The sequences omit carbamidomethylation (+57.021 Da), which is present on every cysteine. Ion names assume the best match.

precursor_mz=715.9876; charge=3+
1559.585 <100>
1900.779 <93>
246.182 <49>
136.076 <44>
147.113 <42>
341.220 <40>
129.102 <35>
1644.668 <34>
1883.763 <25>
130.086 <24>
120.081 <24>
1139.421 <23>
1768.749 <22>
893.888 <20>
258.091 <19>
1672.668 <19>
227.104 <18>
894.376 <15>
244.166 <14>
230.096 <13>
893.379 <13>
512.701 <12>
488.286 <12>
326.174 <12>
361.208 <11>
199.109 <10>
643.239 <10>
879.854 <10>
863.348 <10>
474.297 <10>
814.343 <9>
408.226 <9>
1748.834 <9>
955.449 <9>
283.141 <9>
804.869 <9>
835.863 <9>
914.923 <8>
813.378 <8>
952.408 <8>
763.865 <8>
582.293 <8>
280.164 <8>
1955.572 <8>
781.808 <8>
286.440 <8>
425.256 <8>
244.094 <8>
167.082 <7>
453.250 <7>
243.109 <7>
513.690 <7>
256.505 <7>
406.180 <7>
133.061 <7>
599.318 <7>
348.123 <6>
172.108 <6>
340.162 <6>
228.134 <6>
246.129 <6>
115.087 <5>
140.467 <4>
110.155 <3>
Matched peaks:
- 147.113: y1+ +K
- 246.182: y2+ +V
- 361.208: y3+ +D
- 474.297: y4+ +L
- 1139.421: b9+
- 1559.585: b12+ +YEQ
- 1672.668: b13+ +L
- 1900.779: b15+ +LD
- 129.102: y1-H2O+
- 130.086: y1-NH3+
- 1883.763: b15-NH3+
- 1644.668: a13+
- 228.134: internal LN
- 136.076: imm. Y
Best candidate: DQMQQQLNDYEQLLDVK + a potassium ion in place of a proton (+37.956 Da) (site open)
Probability correct: 0.40
Competing matches: other [0.60]

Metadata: Taxon: Homo sapiens. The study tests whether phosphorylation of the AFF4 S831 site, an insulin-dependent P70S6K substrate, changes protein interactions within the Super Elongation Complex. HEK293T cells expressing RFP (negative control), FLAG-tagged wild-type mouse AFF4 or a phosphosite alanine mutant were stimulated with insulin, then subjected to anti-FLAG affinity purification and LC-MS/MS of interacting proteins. Sample details: strain: HEK293T; material: cells; treatment: insulin; dose: 100 nM; time: 30 min; extract: anti-FLAG immunoprecipitation. Proteins were proteolysed with trypsin. Measured on Orbitrap Fusion Lumos. Fragment peaks have been charge-reduced to 1+ wherever their charge could be determined.